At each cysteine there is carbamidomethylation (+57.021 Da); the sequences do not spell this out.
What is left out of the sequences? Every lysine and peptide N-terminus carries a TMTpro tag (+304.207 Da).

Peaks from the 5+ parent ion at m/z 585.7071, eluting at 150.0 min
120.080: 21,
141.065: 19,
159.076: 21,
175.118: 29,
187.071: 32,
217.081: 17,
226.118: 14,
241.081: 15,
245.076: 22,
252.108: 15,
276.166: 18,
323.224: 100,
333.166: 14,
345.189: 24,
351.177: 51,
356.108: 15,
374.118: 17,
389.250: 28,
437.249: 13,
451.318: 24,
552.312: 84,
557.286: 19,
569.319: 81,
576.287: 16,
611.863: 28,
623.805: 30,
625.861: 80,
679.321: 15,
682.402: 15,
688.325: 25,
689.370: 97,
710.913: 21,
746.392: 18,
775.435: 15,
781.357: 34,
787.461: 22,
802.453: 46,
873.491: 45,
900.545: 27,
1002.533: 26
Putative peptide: VNHPQVSALLGEEDEEALHYLTR (firm)
Theoretical neutral mass: 2923.5000 Da
Share of listed intensity explained: 73%
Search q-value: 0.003
Source protein: Protein SET (SET, Q01105)
Location: 100-122
Taxon: Homo sapiens
Peptide ends: one end was not made by the enzyme
Fragment matches: 175.118 is y1+, 276.166 is y2+, 389.250 is y3+, 552.312 is y4+, 689.370 is y5+, 345.189 is y5++, 802.453 is y6+, 873.491 is y7+, 437.249 is y7++, 1002.533 is y8+, 623.805 is y10++, 688.325 is y11++, 781.357 is y13++, 569.319 is b8++, 625.861 is b9++, 682.402 is b10++, 710.913 is b11++, 775.435 is b12++, 557.286 is y9-H2O++, 679.321 is y11-H2O++, 141.065 is SA-H2O internal, 159.076 is SA internal, 187.071 is GE internal, 217.081 is ED-CO internal, 226.118 is PQ internal, 245.076 is ED internal, 252.108 is NH internal, 356.108 is EED-H2O internal, 374.118 is EED internal

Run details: Sample species: Homo sapiens. Peptides were produced with trypsin as the protease. Dissociation method: HCD.